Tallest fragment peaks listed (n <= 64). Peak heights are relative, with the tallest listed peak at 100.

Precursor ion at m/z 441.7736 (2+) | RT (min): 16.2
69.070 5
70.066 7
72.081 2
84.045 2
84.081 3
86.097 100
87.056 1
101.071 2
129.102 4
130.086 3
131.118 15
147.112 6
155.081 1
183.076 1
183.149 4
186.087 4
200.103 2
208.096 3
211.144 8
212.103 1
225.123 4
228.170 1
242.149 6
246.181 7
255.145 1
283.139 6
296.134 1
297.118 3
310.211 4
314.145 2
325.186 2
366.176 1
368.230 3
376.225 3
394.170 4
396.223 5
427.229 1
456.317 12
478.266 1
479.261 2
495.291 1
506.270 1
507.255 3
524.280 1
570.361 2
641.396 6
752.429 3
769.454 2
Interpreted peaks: 70.07 P immonium | 72.08 V immonium | 84.05 Q-17 immonium | 84.08 K-17 immonium | 86.10 L/I immonium | 87.06 N immonium | 101.07 Q immonium | 129.10 y1-18 | 130.09 y1-17 | 147.11 y1 | 183.15 PL-28 internal | 186.09 AN internal | 200.10 QA internal | 211.14 PL internal | 212.10 NP internal | 225.12 b2-17 | 228.17 y2-18 | 242.15 b2 | 246.18 y2 | 283.14 ANP internal | 310.21 PLV internal | 314.15 QAN internal | 325.19 NPL internal | 396.22 ANPL internal | 427.23 b4 | 456.32 y4 | 506.27 b5-18 | 507.26 b5-17 | 524.28 b5 | 570.36 y5 | 641.40 y6 | 752.43 y7-17 | 769.45 y7
Likeliest peptide: IQANPLVK
How sure: 99%
Modifications: none
Molecular formula: C40H71N11O11
Mass error: -0.9 ppm
Share of listed intensity explained: 82%
Bond coverage: 7 of 7
Precursor neutral mass: 881.533 Da
Order not fixed by the main ion series: none

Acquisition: The proteins underwent trypsin digestion. Fragmentation by HCD.